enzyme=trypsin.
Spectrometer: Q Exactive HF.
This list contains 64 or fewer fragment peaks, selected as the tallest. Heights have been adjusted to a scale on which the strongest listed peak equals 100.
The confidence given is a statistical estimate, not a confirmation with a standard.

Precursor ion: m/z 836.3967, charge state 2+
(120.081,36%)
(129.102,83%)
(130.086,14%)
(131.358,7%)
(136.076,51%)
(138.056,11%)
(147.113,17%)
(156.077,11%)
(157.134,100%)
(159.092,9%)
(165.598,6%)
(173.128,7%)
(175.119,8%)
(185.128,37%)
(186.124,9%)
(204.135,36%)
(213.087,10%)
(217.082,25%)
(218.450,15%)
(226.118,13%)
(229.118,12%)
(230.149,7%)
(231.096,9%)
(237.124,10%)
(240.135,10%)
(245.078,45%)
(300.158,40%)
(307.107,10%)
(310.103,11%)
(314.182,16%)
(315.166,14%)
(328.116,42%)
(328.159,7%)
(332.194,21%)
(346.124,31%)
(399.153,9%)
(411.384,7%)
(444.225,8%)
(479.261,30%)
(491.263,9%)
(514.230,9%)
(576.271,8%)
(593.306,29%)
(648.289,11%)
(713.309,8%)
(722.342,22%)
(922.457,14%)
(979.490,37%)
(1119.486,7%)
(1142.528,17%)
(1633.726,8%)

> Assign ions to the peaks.
120.081 [immonium F]; 129.102 [y1-H2O]; 130.086 [y1-NH3]; 136.076 [immonium Y]; 147.113 [y1]; 157.134 [a2]; 185.128 [b2]; 186.124 [y2-H2O]; 204.135 [y2]; 213.087 [int. ET-H2O]; 217.082 [int. DE-CO]; 229.118 [int. ID]; 231.096 [int. ET]; 245.078 [int. DE]; 300.158 [b3]; 314.182 [y3-H2O]; 315.166 [y3-NH3]; 328.116 [int. DET-H2O]; 332.194 [y3]; 346.124 [int. DET]; 479.261 [y4]; 576.271 [y5-NH3]; 593.306 [y5]; 722.342 [y6]; 922.457 [y8]; 979.490 [y9]; 1142.528 [y10]

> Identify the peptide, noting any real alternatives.
AIDETYGSLENFQGK (almost certain, 99%)

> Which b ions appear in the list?
b2 and b3.